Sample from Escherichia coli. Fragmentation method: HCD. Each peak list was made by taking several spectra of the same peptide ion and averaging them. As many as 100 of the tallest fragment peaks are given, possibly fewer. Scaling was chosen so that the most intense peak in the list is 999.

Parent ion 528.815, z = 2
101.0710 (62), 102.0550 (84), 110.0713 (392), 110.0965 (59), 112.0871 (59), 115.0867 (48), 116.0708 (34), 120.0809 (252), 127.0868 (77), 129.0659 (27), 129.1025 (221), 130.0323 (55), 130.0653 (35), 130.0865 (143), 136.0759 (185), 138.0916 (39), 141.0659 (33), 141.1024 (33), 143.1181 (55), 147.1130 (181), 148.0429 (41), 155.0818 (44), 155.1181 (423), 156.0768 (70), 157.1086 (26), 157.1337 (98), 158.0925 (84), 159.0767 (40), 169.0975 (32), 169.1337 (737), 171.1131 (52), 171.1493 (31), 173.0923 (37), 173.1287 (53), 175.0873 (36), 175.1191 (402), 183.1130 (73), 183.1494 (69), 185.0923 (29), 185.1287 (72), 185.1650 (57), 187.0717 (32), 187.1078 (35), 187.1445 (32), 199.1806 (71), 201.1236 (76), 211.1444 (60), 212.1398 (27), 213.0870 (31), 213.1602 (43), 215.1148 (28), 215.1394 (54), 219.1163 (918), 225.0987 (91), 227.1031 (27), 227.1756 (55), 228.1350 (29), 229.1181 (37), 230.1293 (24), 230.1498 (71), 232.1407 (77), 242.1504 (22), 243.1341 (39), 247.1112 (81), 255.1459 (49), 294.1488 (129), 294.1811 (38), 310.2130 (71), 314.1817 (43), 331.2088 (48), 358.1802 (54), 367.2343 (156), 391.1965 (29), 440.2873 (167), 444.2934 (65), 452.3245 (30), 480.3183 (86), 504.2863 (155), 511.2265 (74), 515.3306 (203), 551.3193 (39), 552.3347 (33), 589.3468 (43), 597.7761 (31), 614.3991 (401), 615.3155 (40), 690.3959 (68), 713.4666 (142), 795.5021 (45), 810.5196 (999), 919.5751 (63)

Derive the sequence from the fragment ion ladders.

Neutral mass 1055.615 Da (precursor m/z 528.815, 2+).

From a start of water plus a proton (19.018), the y ions read from the C-terminal end:
y1 175.1191: +156.1013 = R
y2 232.1407: +57.0216 = G
y3 331.2088: +99.0681 = V
y4 444.2934: +113.0846 = L/I
y5 515.3306: +71.0372 = A
y6 614.3991: +99.0685 = V
y7 713.4666: +99.0675 = V
y8 810.5196: +97.0530 = P
Between the last y ion and the whole peptide (MH+): 246.10 = possibly M(+15.99) + V (order not shown)

Putting the steps together: <gap 246.10>PVVALVGR. This is not a full sequence. Any L could be I.

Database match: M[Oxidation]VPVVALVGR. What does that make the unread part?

Gap 246.10 -> M[Oxidation]V (246.104)
Whole peptide: calculated 1055.616 Da, measured 1055.615.

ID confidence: 99%
Identified fragments: 112.09 Imm-R-NH3; 157.11 y1-H2O; 158.09 y1-NH3; 175.12 y1; 183.11 b2-CH4SO; 215.11 y2-NH3; 219.12 a2; 232.14 y2; 247.11 b2; 314.18 y3-NH3; 331.21 y3; 367.23 PVVA internal; 444.29 y4; 480.32 PVVAL internal; 515.33 y5; 614.40 y6; 713.47 y7; 810.52 y8